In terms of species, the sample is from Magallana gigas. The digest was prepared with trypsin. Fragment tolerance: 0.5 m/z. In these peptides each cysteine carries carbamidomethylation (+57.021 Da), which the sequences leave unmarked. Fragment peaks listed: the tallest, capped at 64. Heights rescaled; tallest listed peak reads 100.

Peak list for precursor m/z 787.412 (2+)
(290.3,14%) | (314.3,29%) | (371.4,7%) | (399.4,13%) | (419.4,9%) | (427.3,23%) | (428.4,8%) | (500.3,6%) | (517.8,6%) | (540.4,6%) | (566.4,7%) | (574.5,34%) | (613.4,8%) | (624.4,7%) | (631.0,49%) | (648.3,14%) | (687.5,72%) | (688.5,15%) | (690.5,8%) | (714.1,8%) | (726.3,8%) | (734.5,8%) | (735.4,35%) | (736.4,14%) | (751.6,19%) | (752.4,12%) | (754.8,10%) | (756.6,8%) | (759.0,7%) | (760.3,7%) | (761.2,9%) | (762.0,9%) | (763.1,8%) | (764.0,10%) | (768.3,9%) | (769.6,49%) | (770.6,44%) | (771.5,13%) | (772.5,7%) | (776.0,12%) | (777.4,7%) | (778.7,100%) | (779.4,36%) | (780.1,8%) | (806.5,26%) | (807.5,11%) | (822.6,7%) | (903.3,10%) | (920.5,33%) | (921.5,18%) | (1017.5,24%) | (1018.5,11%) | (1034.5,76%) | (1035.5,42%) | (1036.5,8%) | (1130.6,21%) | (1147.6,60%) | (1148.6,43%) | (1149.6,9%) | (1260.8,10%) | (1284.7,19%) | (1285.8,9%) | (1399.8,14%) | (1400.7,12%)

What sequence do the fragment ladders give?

In neutral form, the 2+ precursor at m/z 787.412 has a mass of 1572.809 Da.

The y ions, taken from the C-terminus, build up from water plus a proton (19.018):
y2 290.3: +271.3 = a gap that may be D + R (this step gives no order)
y3 419.4: +129.1 = E
y5 648.3: +228.9 = a gap that may be D + N, or K/Q + T (this step gives no order)
y6 735.4: +87.1 = S
y7 806.5: +71.1 = A
y8 920.5: +114.0 = N
y9 1034.5: +114.0 = N
y10 1147.6: +113.1 = L/I
y11 1260.8: +113.2 = L/I
MH+ minus the last y ion: 313.0 = an open gap

b ladder, read from the N-terminal end, beginning with a proton (1.007):
b? 314.3: +313.3 = an open gap
b? 427.3: +113.0 = L/I
b? 540.4: +113.1 = L/I
b? 768.3: +227.9 = a gap that may be D + L/I, or E + V, or M + P, or N + N (this step gives no order)
b? 1284.7: +516.4 = an open gap
b? 1399.8: +115.1 = D
How far from the last b ion to MH+ minus water? 156.0 = R

Partial sequence: {313.3}LLNNAS{228.9}EDR. Leu and Ile weigh the same, so both are written L.

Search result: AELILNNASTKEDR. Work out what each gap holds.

313.3 Da is AEL, whose residues add up to 313.164.
228.9 Da is TK, whose residues add up to 229.143.
Peptide mass: 1572.811 Da (calculated).

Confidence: high
Explained peaks: 778.7 = prec-H2O++; 1034.5 = y9; 687.5 = y12++; 1147.6 = y10; 631.0 = y11++; 1148.6 = y10 13C; 1035.5 = y9 13C; 735.4 = y6; 574.5 = y10++; 920.5 = y8; 314.3 = b3; 806.5 = y7; 1017.5 = y9-NH3; 427.3 = b4; 1130.6 = y10-NH3; 1284.7 = b12; 921.5 = y8 13C; 1399.8 = b13; 736.4 = y6 13C; 648.3 = y5; 290.3 = y2; 399.4 = a4; 1400.7 = b13 13C; 1018.5 = y9-NH3 13C; 807.5 = y7 13C; 1260.8 = y11; 1285.8 = b12 13C; 419.4 = y3; 768.3 = b7; 428.4 = b4 13C; 822.6 = b8-NH3; 517.8 = y9++; 540.4 = b5